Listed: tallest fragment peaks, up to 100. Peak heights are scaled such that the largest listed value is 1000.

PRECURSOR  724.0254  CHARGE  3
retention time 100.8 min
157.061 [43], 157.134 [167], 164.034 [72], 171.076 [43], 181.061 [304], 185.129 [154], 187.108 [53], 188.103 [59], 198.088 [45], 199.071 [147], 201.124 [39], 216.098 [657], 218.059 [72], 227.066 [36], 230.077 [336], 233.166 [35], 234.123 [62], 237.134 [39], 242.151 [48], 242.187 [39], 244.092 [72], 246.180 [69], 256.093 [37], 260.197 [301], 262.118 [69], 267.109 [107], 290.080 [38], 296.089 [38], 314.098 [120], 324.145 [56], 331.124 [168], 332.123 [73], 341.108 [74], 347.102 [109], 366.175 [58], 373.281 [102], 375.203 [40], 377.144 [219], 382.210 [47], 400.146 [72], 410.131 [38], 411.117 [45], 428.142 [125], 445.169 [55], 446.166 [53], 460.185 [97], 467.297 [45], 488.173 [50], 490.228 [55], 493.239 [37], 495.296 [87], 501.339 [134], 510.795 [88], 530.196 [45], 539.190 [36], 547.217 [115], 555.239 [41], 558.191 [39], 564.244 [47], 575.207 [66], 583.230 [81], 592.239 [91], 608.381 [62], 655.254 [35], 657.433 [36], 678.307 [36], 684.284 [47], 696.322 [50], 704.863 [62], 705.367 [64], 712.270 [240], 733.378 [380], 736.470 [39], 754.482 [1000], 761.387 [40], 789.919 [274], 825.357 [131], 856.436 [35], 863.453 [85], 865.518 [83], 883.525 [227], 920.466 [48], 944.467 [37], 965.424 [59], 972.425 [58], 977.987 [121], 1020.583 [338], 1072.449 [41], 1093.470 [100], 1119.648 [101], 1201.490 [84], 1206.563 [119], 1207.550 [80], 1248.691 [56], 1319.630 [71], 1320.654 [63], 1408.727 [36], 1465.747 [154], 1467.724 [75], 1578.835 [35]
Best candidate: SQDNFLGC[Carbamidomethyl]EVHEPGVGALLK (0.99)
Modified residues: carbamidomethylation on C8; Formula: C94H148N26O31S; Monoisotopic mass: 2169.0525 Da; Precursor mass error: +0.9 ppm; Source protein: tRNA (guanine-N(7)-)-methyltransferase (trmB, Q1LJU9); Neutral mass: 2169.054 Da
Labelled peaks: 260.20 (y2), 373.28 (y3), 501.34 (y5), 657.43 (y7), 754.48 (y8), 883.53 (y9), 1020.58 (y10), 510.80 (y10 2+), 1119.65 (y11), 1248.69 (y12), 1408.73 (y13), 704.86 (y13 2+), 1465.75 (y14), 733.38 (y14 2+), 1578.84 (y15), 789.92 (y15 2+), 863.45 (y16 2+), 920.47 (y17 2+), 977.99 (y18 2+), 216.10 (b2), 331.12 (b3), 445.17 (b4), 592.24 (b5), 242.19 (y2-H2O), 865.52 (y9-H2O), 198.09 (b2-H2O), 199.07 (b2-NH3), 314.10 (b3-NH3), 428.14 (b4-NH3), 575.21 (b5-NH3), 188.10 (a2), 564.24 (a5), 157.13 (int AL-CO), 185.13 (int AL), 218.06 (int GC[Carbamidomethyl]), 230.08 (int DN), 234.12 (int NF-CO), 237.13 (int VH), 242.15 (int GAL), 244.09 (int QD), 262.12 (int NF), 267.11 (int HE), 290.08 (int C[Carbamidomethyl]E), 347.10 (int GC[Carbamidomethyl]E), 366.18 (int EVH), 375.20 (int NFL), 377.14 (int DNF), 382.21 (int PGVGA), 460.19 (int LGC[Carbamidomethyl]E), 490.23 (int DNFL), 705.37 (y13 2+ isotope)

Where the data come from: The sample comes from Cupriavidus metallidurans CH34. Protease: trypsin. Acquisition: HCD on Orbitrap Exploris 480.